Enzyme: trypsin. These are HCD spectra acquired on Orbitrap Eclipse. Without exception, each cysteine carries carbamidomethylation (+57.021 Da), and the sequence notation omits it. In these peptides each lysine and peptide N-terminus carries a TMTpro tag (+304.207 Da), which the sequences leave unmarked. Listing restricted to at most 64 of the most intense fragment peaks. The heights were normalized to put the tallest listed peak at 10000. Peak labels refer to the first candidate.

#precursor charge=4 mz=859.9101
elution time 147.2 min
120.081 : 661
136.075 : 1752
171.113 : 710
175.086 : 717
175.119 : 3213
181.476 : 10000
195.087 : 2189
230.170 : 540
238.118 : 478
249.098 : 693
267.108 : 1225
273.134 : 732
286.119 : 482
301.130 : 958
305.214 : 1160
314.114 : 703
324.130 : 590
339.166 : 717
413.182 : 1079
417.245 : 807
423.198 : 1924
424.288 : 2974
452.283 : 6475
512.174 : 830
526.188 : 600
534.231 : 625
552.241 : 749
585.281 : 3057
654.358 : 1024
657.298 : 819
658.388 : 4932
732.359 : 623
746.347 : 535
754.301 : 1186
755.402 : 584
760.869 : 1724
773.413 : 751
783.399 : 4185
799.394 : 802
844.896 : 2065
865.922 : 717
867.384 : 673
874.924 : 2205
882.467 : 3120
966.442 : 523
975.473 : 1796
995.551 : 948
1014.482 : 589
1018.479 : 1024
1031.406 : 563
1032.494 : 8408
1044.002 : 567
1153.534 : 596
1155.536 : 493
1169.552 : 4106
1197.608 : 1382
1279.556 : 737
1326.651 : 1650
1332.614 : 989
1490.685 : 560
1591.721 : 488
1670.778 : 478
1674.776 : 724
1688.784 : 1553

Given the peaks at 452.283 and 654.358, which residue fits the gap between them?
The peaks are 202.075 apart, matching tryptophan (W) with oxidation with residue mass 202.074.

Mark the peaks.
| m/z | ion |
|---|---|
| 120.081 | imm F |
| 136.075 | imm Y |
| 171.113 | internal GI |
| 175.119 | y1 |
| 195.087 | internal HG |
| 249.098 | internal EH-H2O |
| 267.108 | internal EH |
| 273.134 | internal YH-CO |
| 301.130 | internal YH |
| 305.214 | tag ion |
| 324.130 | internal EHG |
| 417.245 | y3 |
| 423.198 | internal HGID |
| 424.288 | a1 |
| 452.283 | b1 |
| 585.281 | y10++ |
| 654.358 | b2 |
| 657.298 | internal PTGTYH |
| 658.388 | y5 |
| 732.359 | b9++ |
| 755.402 | a3 |
| 760.869 | b10++ |
| 773.413 | y6 |
| 783.399 | b3 |
| 844.896 | y15++ |
| 865.922 | b12-H2O++ |
| 874.924 | b12++ |
| 882.467 | b4 |
| 975.473 | y8 |
| 995.551 | b5 |
| 1014.482 | y9-H2O |
| 1032.494 | y9 |
| 1044.002 | b16-H2O++ |
| 1169.552 | y10 |
| 1197.608 | b7 |
| 1326.651 | b8 |
| 1332.614 | y11 |
| 1490.685 | y13 |
| 1591.721 | y14 |
| 1670.778 | y15-H2O |
| 1688.784 | y15 |

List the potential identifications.
FW[Oxidation]EVISDEHGIDPTGTYHGDSDLQLER - strong, 90%

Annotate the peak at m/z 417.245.
The peak at m/z 417.245 is y3: the last 3 residues (LER), charge 1+.

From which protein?
Tubulin beta-4A chain (TUBB4A, P04350, Homo sapiens), residues 20 to 46 (other genes whose proteins hold it: 1).